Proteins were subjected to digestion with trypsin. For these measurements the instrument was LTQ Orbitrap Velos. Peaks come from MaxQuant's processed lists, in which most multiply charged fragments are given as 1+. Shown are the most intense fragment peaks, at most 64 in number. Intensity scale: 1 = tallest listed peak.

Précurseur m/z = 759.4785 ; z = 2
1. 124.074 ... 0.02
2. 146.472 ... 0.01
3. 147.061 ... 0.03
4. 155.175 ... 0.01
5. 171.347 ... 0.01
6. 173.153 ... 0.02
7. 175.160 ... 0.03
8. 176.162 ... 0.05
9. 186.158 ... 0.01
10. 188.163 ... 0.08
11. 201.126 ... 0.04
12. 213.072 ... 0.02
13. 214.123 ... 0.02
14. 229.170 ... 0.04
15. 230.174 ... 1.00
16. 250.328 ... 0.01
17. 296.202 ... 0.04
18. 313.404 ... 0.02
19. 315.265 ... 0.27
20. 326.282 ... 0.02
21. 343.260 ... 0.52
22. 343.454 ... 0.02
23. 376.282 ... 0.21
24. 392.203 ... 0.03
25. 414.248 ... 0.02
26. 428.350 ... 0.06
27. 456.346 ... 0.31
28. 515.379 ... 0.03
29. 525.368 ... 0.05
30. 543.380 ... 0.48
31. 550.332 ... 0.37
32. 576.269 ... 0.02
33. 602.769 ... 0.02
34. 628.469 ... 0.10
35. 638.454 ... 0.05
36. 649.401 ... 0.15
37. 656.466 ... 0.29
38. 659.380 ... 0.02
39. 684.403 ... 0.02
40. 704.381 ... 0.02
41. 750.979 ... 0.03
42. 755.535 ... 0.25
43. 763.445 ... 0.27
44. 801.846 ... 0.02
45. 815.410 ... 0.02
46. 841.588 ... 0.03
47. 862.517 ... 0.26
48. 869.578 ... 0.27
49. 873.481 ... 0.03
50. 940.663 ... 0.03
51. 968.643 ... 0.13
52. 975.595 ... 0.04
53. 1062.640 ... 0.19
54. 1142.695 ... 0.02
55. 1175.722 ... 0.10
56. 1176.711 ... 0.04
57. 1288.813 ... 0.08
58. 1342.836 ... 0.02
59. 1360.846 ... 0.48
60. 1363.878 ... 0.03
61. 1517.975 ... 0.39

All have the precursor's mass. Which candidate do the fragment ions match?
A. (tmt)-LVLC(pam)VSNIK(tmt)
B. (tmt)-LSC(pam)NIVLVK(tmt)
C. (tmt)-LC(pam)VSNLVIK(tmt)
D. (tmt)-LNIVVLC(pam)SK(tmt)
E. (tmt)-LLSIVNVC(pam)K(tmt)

Candidate E: (tmt)-LLSIVNVC(pam)K(tmt).

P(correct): 99%
Matched peaks: internal LS 201.126; internal VN 214.123; cleaved tag 230.174; a1 315.265; b1 343.260; y1 376.282; a2 428.350; b2 456.346; a3 515.379; b3-H2O 525.368; b3 543.380; y2 550.332; a4 628.469; b4-H2O 638.454; y3 649.401; b4 656.466; precursor-NH3 2+ 750.979; b5 755.535; y4 763.445; a6 841.588; y5 862.517; b6 869.578; b7 968.643; y6 975.595; y7 1062.640; b8 1142.695; y8 1175.722; precursor 1517.975